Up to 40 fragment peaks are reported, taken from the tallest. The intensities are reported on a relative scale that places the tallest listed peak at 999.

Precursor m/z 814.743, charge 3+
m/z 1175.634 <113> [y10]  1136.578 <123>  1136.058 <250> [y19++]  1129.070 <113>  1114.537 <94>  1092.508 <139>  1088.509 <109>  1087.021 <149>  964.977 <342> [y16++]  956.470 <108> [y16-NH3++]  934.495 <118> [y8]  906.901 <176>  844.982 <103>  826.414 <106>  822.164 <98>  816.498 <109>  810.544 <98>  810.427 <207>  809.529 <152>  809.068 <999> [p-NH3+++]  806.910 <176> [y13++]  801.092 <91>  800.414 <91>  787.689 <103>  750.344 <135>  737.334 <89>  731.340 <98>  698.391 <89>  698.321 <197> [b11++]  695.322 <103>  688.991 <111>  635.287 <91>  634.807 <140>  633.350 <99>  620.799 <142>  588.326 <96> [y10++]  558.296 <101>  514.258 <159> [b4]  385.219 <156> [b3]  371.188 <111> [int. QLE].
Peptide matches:
- K(carb)VNESTQNWHQLENIGNFIK | outside chance
- (carb)-KVNESTQNWHQLENIGNFIK | outside chance

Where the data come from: The sample originates from Ovis aries. Protease used: trypsin. The measurements were made on timsTOF Pro.